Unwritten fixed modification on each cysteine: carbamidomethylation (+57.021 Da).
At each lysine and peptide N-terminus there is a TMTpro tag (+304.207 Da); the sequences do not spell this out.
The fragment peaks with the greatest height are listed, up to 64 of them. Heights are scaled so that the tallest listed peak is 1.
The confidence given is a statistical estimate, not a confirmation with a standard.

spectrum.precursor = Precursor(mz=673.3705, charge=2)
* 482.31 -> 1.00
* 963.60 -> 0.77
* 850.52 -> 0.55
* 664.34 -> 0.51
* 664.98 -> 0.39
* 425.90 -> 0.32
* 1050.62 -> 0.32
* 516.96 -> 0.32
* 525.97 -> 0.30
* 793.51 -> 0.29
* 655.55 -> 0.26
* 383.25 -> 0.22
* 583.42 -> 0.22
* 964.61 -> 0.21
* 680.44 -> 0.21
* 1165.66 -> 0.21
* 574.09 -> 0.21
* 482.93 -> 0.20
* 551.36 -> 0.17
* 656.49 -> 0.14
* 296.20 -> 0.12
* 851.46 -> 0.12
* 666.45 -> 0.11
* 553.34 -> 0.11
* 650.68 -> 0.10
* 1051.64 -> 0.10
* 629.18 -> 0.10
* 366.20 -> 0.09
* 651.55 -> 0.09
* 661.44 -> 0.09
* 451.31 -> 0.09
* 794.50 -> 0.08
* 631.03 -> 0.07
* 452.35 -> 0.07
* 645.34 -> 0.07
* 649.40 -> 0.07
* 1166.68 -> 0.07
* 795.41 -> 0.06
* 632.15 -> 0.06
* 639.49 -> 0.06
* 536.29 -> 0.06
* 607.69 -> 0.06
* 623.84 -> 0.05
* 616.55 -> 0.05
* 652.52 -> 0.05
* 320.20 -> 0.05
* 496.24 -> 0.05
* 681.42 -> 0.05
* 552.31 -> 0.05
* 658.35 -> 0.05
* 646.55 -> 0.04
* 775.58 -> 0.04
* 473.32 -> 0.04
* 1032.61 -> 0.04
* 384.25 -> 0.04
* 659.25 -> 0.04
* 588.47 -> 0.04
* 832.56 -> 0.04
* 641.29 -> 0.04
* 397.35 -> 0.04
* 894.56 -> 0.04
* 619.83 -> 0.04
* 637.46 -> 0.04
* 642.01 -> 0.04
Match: FVELGLSNY
Certainty: 99%
Formula: C57[13C]7H97N11[15N]2O18; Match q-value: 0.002; Specificity: one end was not made by the enzyme
What each peak is: {"y2": 296.20, "y3-NH3": 366.20, "y3": 383.25, "y3 isotope": 384.25, "b1": 452.35, "y4": 496.24, "y5-NH3": 536.29, "b2": 551.36, "b2 isotope": 552.31, "y5": 553.34, "y6-NH3": 649.40, "prec-H2O++": 664.34, "y6": 666.45, "b3": 680.44, "b3 isotope": 681.42, "b4-H2O": 775.58, "b4": 793.51, "b4 isotope": 794.50, "b5-H2O": 832.56, "b5": 850.52, "b5 isotope": 851.46, "y8": 894.56, "b6": 963.60, "b6 isotope": 964.61, "b7-H2O": 1032.61, "b7": 1050.62, "b7 isotope": 1051.64}

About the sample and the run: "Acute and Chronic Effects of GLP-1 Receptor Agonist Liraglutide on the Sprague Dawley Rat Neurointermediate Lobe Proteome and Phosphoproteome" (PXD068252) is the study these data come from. The sample was sourced from Rattus norvegicus. The digestion used trypsin. MS2 spectra: CID, acquired on Orbitrap Fusion Lumos. Fragments were measured at unit resolution, so match them within 0.5 m/z.